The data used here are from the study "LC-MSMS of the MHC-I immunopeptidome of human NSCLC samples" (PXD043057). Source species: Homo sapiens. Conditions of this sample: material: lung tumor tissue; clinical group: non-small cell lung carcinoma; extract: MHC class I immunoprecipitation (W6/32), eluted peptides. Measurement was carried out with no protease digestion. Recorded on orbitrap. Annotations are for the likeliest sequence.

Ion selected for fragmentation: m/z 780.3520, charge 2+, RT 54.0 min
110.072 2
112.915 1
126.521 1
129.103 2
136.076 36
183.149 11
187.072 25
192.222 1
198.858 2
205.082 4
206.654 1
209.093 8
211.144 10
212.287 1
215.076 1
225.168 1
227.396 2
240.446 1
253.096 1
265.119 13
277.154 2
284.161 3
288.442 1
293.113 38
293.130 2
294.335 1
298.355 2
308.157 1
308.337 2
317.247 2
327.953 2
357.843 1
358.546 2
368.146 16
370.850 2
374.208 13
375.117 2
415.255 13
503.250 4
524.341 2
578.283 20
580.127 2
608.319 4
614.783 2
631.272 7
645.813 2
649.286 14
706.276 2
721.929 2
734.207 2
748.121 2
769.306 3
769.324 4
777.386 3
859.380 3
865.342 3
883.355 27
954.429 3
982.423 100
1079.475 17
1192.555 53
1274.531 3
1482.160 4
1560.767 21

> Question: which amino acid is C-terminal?
Glycine, symbol G.

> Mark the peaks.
{"b10": 982.42, "b12": 1192.56, "int(YE)": 293.11, "imm Y": 136.08, "b9": 883.36, "y2-H2O": 187.07, "y5": 578.28, "b11": 1079.48, "y3": 368.15, "int(PIY)": 374.21, "int(YE-CO)": 265.12, "int(PI-CO)": 183.15, "int(PI)": 211.14, "int(PIYE)": 503.25, "y2": 205.08, "b8": 769.31, "a10": 954.43, "b9-H2O": 865.34, "b4": 375.12, "int(IY)": 277.15, "imm H": 110.07}

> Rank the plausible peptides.
1) DSGDGVTHNVPIYEG [confident]